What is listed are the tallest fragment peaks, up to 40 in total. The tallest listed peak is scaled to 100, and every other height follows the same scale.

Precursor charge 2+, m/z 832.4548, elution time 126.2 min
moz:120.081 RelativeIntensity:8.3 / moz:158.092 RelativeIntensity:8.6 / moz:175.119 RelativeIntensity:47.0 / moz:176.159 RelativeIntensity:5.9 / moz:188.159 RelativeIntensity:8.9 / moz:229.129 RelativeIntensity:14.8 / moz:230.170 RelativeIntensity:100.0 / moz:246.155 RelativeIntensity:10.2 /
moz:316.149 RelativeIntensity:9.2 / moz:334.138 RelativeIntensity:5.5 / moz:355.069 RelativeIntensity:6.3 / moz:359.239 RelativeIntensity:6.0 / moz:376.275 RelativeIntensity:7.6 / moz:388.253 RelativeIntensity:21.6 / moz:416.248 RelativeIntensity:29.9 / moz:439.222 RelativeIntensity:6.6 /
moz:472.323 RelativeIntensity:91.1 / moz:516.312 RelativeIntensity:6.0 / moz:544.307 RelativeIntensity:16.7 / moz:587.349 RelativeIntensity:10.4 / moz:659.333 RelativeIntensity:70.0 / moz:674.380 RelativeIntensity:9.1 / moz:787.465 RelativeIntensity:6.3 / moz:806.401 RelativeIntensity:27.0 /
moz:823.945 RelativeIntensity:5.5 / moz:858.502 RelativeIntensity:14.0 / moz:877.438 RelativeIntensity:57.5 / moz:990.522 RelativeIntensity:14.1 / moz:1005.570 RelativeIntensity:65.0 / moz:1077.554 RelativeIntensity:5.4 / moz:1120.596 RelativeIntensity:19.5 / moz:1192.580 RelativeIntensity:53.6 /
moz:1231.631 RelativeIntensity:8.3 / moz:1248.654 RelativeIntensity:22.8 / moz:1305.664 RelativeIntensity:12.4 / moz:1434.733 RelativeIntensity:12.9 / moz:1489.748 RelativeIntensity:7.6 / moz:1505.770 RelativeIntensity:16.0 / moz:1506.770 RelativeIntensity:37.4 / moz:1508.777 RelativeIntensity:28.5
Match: (+229.16)-WQDFALSDLIAR
Match confidence: 99%
Monoisotopic mass: 1662.8932 Da | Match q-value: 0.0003 | From protein: Uncharacterized protein DmX (Rbcn-3A, Q24593) | Position in protein: 2931-2942 | Taxon: Drosophila melanogaster | Neutral mass: 1662.895 Da | Order taken from the database: none
Peak labels:
intact tag 230.17
y4 472.32
b3 659.33
y9 1005.57
b5 877.44
b8 1192.58
y1 175.12
b1 416.25
b4 806.40
y11 1248.65
a1 388.25
y10 1120.60
b2 544.31
y2-NH3 229.13
b6 990.52
y8 858.50
b9 1305.66
y5 587.35
y2 246.16
int(LSD) 316.15
y6 674.38
y1-NH3 158.09
immonium F 120.08
y11-NH3 1231.63
y7 787.47
y3 359.24
a2 516.31
p-NH3 2+ 823.95
int(DFA) 334.14
b7 1077.55

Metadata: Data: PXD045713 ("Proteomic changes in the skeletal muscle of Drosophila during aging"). The sample is from Drosophila melanogaster. The sample: run type: fraction series; strain: w1118; material: thorax (skeletal muscle), male; mixed conditions: age 1 week and 8 weeks; fraction: 3. Proteolysis: trypsin. Instrument and fragmentation method: Orbitrap Fusion, HCD.